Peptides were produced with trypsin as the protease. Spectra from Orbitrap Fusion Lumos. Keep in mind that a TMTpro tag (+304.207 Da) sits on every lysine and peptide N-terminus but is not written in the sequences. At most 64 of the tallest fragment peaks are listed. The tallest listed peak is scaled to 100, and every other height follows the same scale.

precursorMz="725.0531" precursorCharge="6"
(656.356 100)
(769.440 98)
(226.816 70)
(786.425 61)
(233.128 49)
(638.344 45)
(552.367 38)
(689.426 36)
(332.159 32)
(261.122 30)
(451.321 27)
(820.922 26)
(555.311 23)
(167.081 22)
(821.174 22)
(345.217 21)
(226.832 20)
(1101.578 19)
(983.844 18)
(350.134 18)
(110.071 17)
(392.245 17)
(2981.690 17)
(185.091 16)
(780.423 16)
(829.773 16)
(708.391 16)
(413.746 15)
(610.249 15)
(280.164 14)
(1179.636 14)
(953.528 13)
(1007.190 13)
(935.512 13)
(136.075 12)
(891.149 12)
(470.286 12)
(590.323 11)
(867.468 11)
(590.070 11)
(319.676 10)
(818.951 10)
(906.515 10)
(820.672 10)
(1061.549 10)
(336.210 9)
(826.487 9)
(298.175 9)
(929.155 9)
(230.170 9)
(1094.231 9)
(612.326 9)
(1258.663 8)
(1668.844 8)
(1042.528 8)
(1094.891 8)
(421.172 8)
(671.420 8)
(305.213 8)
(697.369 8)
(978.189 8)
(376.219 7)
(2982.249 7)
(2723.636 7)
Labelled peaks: 451.321 y1 | 552.367 y2 | 689.426 y3 | 345.217 y3²⁺ | 826.487 y4 | 413.746 y4²⁺ | 470.286 y5²⁺ | 708.391 y12³⁺ | 786.425 y14³⁺ | 929.155 y18³⁺ | 1007.190 y20³⁺ | 1061.549 y21³⁺ | 392.245 b1 | 555.311 b2 | 656.356 b3 | 769.440 b4 | 953.528 b6 | 671.420 y3-H2O | 336.210 y3-H2O²⁺ | 638.344 b3-H2O | 935.512 b6-H2O | 167.081 int PS-H2O | 185.091 int PS | 233.128 int PY-CO | 261.122 int PY | 280.164 int LPS-H2O | 298.175 int LPS | 332.159 int PYA | 350.134 int AYD | 421.172 int AYDA | 610.249 int PYAYD | 110.071 imm. H | 136.075 imm. Y | 305.213 tag ion
Best candidate: SYTLPSLPYAYDALEPHFDKQTMEIHHTK
Probability: 0.99
Mods: only the fixed ones
Calculated monoisotopic mass: 4344.2711 Da
Mass error: +0.9 ppm
Matched intensity: 67%
Bonds covered: 15 of 28